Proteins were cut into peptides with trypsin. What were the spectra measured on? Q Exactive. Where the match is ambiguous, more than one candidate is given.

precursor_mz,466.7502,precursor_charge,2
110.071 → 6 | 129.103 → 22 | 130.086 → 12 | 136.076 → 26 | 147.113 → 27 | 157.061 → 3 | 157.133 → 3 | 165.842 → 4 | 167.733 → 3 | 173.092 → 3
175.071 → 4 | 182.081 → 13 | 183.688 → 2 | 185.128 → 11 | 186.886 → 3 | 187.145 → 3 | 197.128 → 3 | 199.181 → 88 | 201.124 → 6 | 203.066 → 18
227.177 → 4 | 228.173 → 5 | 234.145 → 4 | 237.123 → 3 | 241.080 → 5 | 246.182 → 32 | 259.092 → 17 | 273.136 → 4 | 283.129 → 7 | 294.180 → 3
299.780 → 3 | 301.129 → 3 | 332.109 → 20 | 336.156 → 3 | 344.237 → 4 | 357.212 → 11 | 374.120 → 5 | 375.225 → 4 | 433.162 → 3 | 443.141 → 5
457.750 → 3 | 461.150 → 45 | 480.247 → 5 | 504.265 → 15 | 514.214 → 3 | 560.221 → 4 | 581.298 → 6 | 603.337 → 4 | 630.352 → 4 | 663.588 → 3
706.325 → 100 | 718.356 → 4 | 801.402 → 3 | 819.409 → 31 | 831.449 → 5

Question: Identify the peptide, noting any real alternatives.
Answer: IISDEEVK (confidence 99%)

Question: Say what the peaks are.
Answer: {"147.113": "y1", "246.182": "y2", "375.225": "y3", "504.265": "y4", "706.325": "y6", "819.409": "y7", "227.177": "b2", "129.103": "y1-H2O", "130.086": "y1-NH3", "228.173": "y2-H2O", "357.212": "y3-H2O", "801.402": "y7-H2O", "199.181": "a2", "457.750": "precursor-H2O++", "175.071": "SD-CO internal", "201.124": "IS internal", "203.066": "SD internal", "241.080": "EE-H2O internal", "259.092": "EE internal", "332.109": "SDE internal", "374.120": "DEE internal", "461.150": "SDEE internal"}

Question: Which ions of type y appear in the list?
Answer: y1, y2, y3, y4, y6 and y7.

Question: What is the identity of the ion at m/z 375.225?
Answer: m/z 375.225 = y3; the last 3 residues (EVK), charge 1+.

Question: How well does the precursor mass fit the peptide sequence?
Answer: Taking 466.7504 as the calculated m/z, the error equals -0.4 ppm.

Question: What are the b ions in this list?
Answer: b2.